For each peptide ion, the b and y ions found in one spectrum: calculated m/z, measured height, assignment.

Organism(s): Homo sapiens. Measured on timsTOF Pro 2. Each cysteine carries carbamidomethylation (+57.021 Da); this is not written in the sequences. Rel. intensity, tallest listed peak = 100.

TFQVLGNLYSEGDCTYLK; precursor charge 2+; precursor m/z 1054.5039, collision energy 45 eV
1) 249.123 (12.0) [b2+]
2) 260.197 (17.4) [y2+]
3) 377.182 (90.2) [b3+]
4) 423.260 (11.5) [y3+]
5) 476.250 (100.0) [b4+]
6) 524.308 (15.9) [y4+]
7) 589.334 (77.4) [b5+]
8) 646.356 (47.3) [b6+]
9) 684.339 (23.5) [y5+]
10) 760.399 (36.2) [b7+]
11) 799.365 (8.5) [y6+]
12) 856.387 (35.2) [y7+]
13) 873.483 (49.9) [b8+]
14) 985.430 (24.8) [y8+]
15) 1036.546 (18.7) [b9+]
16) 1072.462 (40.5) [y9+]
17) 1123.578 (7.6) [b10+]
18) 1235.525 (47.1) [y10+]
19) 1252.621 (3.4) [b11+]
20) 1309.642 (9.9) [b12+]
21) 1348.609 (15.1) [y11+]
22) 1424.669 (6.9) [b13+]
23) 1462.652 (12.9) [y12+]
24) 1519.673 (11.1) [y13+]
25) 1584.700 (5.2) [b14+]
26) 1632.757 (8.0) [y14+]

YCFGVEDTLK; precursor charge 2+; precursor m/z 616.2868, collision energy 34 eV
1) 324.101 (66.0) [b2+]
2) 361.245 (28.8) [y3+]
3) 471.170 (29.7) [b3+]
4) 476.271 (85.6) [y4+]
5) 528.191 (20.0) [b4+]
6) 605.314 (66.4) [y5+]
7) 627.260 (9.5) [b5+]
8) 704.383 (42.4) [y6+]
9) 761.404 (97.0) [y7+]
10) 908.472 (100.0) [y8+]
11) 1068.503 (19.3) [y9+]

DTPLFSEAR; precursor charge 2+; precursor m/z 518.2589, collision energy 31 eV
1) 375.199 (14.7) [y3+]
2) 462.231 (38.9) [y4+]
3) 574.287 (10.8) [b5+]
4) 609.299 (100.0) [y5+]
5) 722.383 (29.2) [y6+]
6) 819.436 (64.8) [y7+]

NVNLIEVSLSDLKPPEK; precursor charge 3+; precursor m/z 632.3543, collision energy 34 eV
1) 328.162 (60.4) [b3+]
2) 457.253 (44.0) [y8++]
3) 470.261 (78.3) [y4+]
4) 557.311 (68.6) [y10++]
5) 598.356 (100.0) [y5+]
6) 671.367 (79.7) [y12++]
7) 711.440 (56.1) [y6+]
8) 727.909 (46.9) [y13++]
9) 784.451 (52.6) [y14++]
10) 826.467 (49.3) [y7+]
11) 841.472 (50.2) [y15++]
12) 913.499 (24.6) [y8+]
13) 1113.615 (47.3) [y10+]

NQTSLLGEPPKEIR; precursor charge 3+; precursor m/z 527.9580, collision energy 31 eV
1) 209.126 (43.9) [y3++]
2) 243.109 (21.4) [b2+]
3) 288.203 (17.6) [y2+]
4) 321.700 (40.4) [y5++]
5) 370.227 (79.0) [y6++]
6) 417.246 (22.8) [y3+]
7) 431.188 (32.6) [b4+]
8) 463.259 (22.8) [y8++]
9) 519.801 (37.5) [y9++]
10) 545.341 (21.5) [y4+]
11) 576.343 (10.3) [y10++]
12) 583.314 (11.6) [b11++]
13) 619.859 (27.8) [y11++]
14) 642.393 (64.4) [y5+]
15) 657.357 (11.4) [b6+]
16) 670.383 (40.9) [y12++]
17) 714.378 (16.0) [b7+]
18) 739.446 (100.0) [y6+]
19) 868.489 (25.4) [y7+]
20) 925.510 (14.1) [y8+]
21) 1038.594 (13.7) [y9+]
22) 1151.678 (17.4) [y10+]

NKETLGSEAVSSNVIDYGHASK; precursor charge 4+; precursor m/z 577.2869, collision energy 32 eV
1) 234.145 (29.0) [y2+]
2) 243.145 (35.4) [b2+]
3) 305.182 (55.5) [y3+]
4) 372.188 (31.3) [b3+]
5) 389.180 (27.1) [y7++]
6) 430.211 (32.5) [b8++]
7) 442.241 (25.0) [y4+]
8) 445.722 (23.4) [y8++]
9) 465.730 (30.0) [b9++]
10) 473.235 (46.8) [b4+]
11) 495.256 (43.3) [y9++]
12) 499.262 (77.2) [y5+]
13) 552.278 (48.7) [y10++]
14) 558.780 (44.7) [b11++]
15) 586.320 (27.3) [b5+]
16) 595.794 (64.8) [y11++]
17) 639.310 (62.9) [y12++]
18) 643.341 (38.3) [b6+]
19) 662.326 (60.9) [y6+]
20) 688.844 (47.2) [y13++]
21) 724.362 (34.6) [y14++]
22) 730.373 (23.8) [b7+]
23) 765.394 (19.5) [b15++]
24) 777.353 (100.0) [y7+]
25) 788.884 (24.2) [y15++]
26) 832.400 (24.8) [y16++]
27) 859.416 (53.2) [b8+]
28) 860.910 (24.6) [y17++]
29) 890.437 (84.1) [y8+]
30) 930.453 (54.1) [b9+]
31) 989.505 (32.7) [y9+]
32) 1103.548 (21.5) [y10+]
33) 1190.580 (15.7) [y11+]
34) 1203.585 (17.0) [b12+]
35) 1277.612 (29.6) [y12+]
36) 1317.628 (30.2) [b13+]
37) 1447.718 (16.6) [y14+]

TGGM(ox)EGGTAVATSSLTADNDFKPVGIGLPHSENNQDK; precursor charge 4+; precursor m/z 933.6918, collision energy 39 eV
1) 363.133 (66.4) [b4+]
2) 492.176 (47.0) [b5+]
3) 534.739 (67.8) [y9++]
4) 549.197 (42.1) [b6+]
5) 591.281 (56.0) [y10++]
6) 606.219 (66.8) [b7+]
7) 619.792 (38.6) [y11++]
8) 704.844 (100.0) [y13++]
9) 707.266 (74.3) [b8+]
10) 747.327 (62.4) [y6+]
11) 778.304 (62.4) [b9+]
12) 802.905 (76.7) [y15++]
13) 834.359 (56.0) [y7+]
14) 877.372 (68.8) [b10+]
15) 940.487 (75.2) [y17++]
16) 948.409 (23.3) [b11+]
17) 971.418 (35.2) [y8+]
18) 998.000 (50.5) [y18++]
19) 1112.535 (67.3) [y20++]
20) 1191.050 (43.1) [b25++]
21) 1198.578 (70.8) [y22++]
22) 1276.103 (58.4) [b27++]
23) 1298.635 (43.1) [y24++]
24) 1477.728 (58.4) [y28++]